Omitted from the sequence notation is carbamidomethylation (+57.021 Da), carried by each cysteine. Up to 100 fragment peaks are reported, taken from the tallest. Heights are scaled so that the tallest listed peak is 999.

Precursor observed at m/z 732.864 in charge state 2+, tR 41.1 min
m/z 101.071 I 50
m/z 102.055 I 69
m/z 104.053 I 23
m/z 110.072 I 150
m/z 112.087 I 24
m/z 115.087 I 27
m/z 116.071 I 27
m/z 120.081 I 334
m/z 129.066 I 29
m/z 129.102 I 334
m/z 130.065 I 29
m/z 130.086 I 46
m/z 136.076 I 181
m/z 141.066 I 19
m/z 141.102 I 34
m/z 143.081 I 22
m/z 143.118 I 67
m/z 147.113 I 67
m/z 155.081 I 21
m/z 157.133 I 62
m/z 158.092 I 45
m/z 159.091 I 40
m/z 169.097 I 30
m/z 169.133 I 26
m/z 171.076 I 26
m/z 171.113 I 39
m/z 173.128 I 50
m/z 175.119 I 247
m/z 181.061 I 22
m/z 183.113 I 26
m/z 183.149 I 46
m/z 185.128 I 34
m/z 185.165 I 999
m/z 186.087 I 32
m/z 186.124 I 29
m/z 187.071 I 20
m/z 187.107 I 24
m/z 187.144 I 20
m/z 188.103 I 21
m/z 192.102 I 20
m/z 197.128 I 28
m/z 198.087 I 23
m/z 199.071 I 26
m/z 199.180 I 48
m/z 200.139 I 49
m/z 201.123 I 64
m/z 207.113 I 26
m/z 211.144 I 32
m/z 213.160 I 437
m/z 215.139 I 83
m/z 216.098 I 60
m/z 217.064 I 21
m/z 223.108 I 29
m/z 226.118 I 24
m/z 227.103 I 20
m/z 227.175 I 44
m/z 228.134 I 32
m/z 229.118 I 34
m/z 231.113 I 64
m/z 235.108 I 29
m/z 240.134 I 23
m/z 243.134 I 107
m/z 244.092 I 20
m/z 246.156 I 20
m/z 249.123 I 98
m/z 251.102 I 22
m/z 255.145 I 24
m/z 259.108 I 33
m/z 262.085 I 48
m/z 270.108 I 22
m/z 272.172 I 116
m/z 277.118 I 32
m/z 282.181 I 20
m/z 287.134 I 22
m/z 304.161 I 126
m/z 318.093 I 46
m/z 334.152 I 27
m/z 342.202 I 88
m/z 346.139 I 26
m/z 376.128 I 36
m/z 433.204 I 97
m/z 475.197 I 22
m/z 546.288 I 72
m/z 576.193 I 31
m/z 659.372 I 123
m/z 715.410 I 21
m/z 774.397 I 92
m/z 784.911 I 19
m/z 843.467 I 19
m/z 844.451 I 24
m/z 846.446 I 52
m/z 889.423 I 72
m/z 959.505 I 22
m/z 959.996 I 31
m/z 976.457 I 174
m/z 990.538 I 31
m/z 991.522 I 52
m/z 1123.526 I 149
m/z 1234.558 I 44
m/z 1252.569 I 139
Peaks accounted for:
175.12	y1
304.16	y2
433.20	y3
546.29	y4
659.37	y5
774.40	y6
889.42	y7
976.46	y8
1123.53	y9
1252.57	y10
213.16	b2
342.20	b3
158.09	y1-NH3
287.13	y2-NH3
1234.56	y10-H2O
185.17	a2
199.18	internal LI-CO
201.12	internal DL-CO
207.11	internal FS-CO
215.14	internal IE-CO
227.18	internal LI
229.12	internal DL
235.11	internal FS
243.13	internal IE
249.12	internal EF-CO
259.11	internal EF-H2O
277.12	internal EF
318.09	internal SDD
102.06	Imm-E
112.09	Imm-R-NH3
120.08	Imm-F
Best match: VIEFSDDLIEER - very strong
Modified residues: none
Theoretical neutral mass: 1463.7144 Da
Matched intensity: 59%
Cleavages seen: 10 of 11
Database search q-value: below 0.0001
Protein: Ferric uptake regulation protein (fur, B6EHL8)
Location: 99-110
Species: Aliivibrio salmonicida
Order taken from the database: V1-I2

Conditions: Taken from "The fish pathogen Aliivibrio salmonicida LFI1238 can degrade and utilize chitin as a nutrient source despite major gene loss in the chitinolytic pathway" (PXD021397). The sample under study is from Aliivibrio salmonicida LFI1238. The peptides come from proteins digested with trypsin. These are HCD spectra acquired on Q Exactive.